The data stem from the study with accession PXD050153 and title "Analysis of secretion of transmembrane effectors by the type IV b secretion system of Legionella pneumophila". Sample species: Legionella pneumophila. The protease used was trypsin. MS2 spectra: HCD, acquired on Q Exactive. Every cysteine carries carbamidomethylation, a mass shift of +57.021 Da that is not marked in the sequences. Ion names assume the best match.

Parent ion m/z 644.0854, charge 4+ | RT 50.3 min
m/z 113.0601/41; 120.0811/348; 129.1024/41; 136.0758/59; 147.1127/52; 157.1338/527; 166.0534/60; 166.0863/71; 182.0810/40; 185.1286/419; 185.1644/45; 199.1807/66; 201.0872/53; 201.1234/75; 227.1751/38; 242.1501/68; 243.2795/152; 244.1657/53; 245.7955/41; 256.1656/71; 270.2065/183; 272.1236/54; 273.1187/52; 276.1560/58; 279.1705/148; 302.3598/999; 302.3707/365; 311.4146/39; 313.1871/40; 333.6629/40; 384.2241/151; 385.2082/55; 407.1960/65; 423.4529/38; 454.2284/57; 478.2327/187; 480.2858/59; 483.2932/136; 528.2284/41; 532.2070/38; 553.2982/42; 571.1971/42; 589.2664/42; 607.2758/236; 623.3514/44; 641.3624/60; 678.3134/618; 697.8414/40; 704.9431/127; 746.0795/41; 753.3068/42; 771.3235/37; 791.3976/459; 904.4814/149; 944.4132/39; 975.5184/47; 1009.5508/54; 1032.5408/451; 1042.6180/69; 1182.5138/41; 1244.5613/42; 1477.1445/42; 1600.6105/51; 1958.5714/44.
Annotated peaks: 129.1024 y1-H2O; 147.1127 y1; 157.1338 a2; 185.1286 b2; 199.1807 int(II-CO); 201.0872 int(EA); 201.1234 int(IS); 227.1751 int(II); 242.1501 int(AIG); 256.1656 b3; 272.1236 int(AEA); 273.1187 int(SAN); 276.1560 y2; 313.1871 int(IAQ); 384.2241 b4; 385.2082 int(IAEA); 407.1960 y3; 478.2327 y4; 483.2932 b5; 589.2664 y5-H2O; 607.2758 y5; 623.3514 b7-H2O; 641.3624 b7; 678.3134 y6; 791.3976 y7; 904.4814 y8; 975.5184 y9; 1032.5408 y10
Assignment: AIAQVGTISANSDEAIGAIIAEAMEK (prob. 0.99)
Formula: C109H185N29O40S | Share of listed intensity explained: 54% | Cleavages seen: 15 of 25 | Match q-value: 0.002 | Neutral mass: 2572.312 Da | Residues the ladder does not order: A1-I2, G6-T7, I8-I16